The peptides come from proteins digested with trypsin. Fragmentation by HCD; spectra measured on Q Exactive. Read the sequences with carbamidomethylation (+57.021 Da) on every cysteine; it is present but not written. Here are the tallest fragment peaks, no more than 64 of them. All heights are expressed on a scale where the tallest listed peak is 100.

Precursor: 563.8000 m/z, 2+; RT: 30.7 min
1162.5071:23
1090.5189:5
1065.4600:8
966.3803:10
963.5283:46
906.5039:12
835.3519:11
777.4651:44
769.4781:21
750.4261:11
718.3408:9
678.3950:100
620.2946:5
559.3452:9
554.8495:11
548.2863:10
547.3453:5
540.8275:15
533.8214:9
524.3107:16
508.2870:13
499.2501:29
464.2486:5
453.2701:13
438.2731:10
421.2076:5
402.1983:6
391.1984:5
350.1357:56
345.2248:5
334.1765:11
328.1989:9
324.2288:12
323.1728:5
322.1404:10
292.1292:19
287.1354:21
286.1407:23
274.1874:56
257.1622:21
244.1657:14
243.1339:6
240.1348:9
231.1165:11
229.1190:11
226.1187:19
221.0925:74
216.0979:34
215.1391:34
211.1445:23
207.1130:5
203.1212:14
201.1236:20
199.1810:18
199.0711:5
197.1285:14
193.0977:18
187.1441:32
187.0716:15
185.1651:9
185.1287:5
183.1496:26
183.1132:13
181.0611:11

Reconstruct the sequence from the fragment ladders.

From precursor m/z 563.8000 and charge 2+, the neutral mass comes to 1125.585 Da.

We read the y series from the C-terminus, starting from water plus a proton (19.018):
y2 274.1874: +255.1696 = a gap (could be R + V, in either order)
y3 345.2248: +71.0374 = A
y4 508.2870: +163.0622 = Y
y6 678.3950: +170.1080 = a gap (could be A + V, or G + L/I, in either order)
y7 777.4651: +99.0701 = V
y8 906.5039: +129.0388 = E
y9 963.5283: +57.0244 = G
Interval from the last y ion to the full peptide (MH+): 163.06 = Y

In the b series, reading runs from the N-terminus and begins at a proton (1.007):
b2 221.0925: +220.0852 = a gap (could be G + Y, in either order)
b3 350.1357: +129.0432 = E

These singly charged ions give only part of the sequence: YGEV{170.1080}YA{255.1696}.

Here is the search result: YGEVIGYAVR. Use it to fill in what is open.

170.1080 = IG (calculated 170.106)
255.1696 = VR (calculated 255.170)
The peptide's calculated mass is 1125.582 Da.

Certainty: 99%
Labelled peaks: internal-GE (187.0716); a2 (193.0977); internal-EV-CO (201.1236); b2 (221.0925); internal-EV (229.1190); y2-NH3 (257.1622); y2 (274.1874); internal-GEV (286.1407); internal-GYA (292.1292); a3 (322.1404); y3-NH3 (328.1989); internal-IGY (334.1765); y3 (345.2248); b3 (350.1357); internal-GYAV (391.1984); y4 (508.2870); y5-NH3 (548.2863); y6 (678.3950); y7 (777.4651); y8 (906.5039); y9 (963.5283)